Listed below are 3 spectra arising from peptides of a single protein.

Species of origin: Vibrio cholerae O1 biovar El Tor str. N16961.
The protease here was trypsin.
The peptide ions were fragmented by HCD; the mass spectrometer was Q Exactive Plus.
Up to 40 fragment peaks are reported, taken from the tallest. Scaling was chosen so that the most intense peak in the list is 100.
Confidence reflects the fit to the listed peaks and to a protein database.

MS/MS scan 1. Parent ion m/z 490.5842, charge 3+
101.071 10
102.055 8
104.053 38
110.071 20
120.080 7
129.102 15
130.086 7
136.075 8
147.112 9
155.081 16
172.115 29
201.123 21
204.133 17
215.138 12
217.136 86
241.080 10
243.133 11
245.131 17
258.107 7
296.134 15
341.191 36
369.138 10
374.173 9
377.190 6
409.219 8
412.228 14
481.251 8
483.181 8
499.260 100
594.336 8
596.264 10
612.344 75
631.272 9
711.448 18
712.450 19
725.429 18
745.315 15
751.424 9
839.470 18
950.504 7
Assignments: y1 +K = 147.112; y2 +G = 204.133; y3 +H = 341.191; y4 +A = 412.228; y5 +S = 499.260; y6 +I = 612.344; y7 +L = 725.429; y8 +N = 839.470; b2 +ML = 245.131; b3 +E = 374.173; b5 +EQ = 631.272; b6 +N = 745.315; y1-H2O = 129.102; y1-NH3 = 130.086; y5-H2O = 481.251; y6-H2O = 594.336; y9-NH3 = 950.504; a2 = 217.136; internal IS = 201.123; internal LE-CO = 215.138; internal LE = 243.133; internal EQ = 258.107; internal SAH = 296.134; internal ISAH = 409.219; Q immonium = 101.071; E immonium = 102.055; M immonium = 104.053; H immonium = 110.071
Proposed peptides:
1. MLEEQNLISAHGK, secure

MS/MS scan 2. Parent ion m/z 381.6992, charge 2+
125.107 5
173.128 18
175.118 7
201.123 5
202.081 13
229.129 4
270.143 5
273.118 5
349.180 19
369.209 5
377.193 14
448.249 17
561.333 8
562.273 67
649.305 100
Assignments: y1 +R = 175.118; y3 +MA = 377.193; y5 +GQ = 562.273; y6 +S = 649.305; b2 +LS = 201.123; y2-NH3 = 229.129; a2 = 173.128; internal SGQ = 273.118
Proposed peptides:
1. LSGQMAR, secure

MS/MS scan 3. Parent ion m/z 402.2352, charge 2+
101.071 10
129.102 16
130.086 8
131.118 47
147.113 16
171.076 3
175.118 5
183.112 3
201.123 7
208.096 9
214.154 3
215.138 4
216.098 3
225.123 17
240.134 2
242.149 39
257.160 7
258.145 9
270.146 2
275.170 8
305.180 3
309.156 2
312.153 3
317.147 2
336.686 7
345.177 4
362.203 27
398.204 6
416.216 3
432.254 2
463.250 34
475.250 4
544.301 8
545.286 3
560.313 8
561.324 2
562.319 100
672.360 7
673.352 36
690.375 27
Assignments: y1 +K = 147.113; y2 +Q = 275.170; y3 +S = 362.203; y4 +T = 463.250; y5 +V = 562.319; y6 +Q = 690.375; b2 +LQ = 242.149; y1-H2O = 129.102; y1-NH3 = 130.086; y2-H2O = 257.160; y2-NH3 = 258.145; y3-NH3 = 345.177; y5-H2O = 544.301; y5-NH3 = 545.286; y6-H2O = 672.360; y6-NH3 = 673.352; y6-H2O++ = 336.686; b2-NH3 = 225.123; a2 = 214.154; internal VT-H2O = 183.112; internal VT = 201.123; internal SQ = 216.098; internal QVTS = 416.216; Q immonium = 101.071
Proposed peptides:
1. LQVTSQK, secure

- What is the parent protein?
  Cyclic AMP receptor protein (VC_2614, Q9KNW6).

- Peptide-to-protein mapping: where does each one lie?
  LSGQMAR (117-123), LQVTSQK (125-131), MLEEQNLISAHGK (190-202).

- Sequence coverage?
  The protein has 210 residues and they cover 27 of them (13%).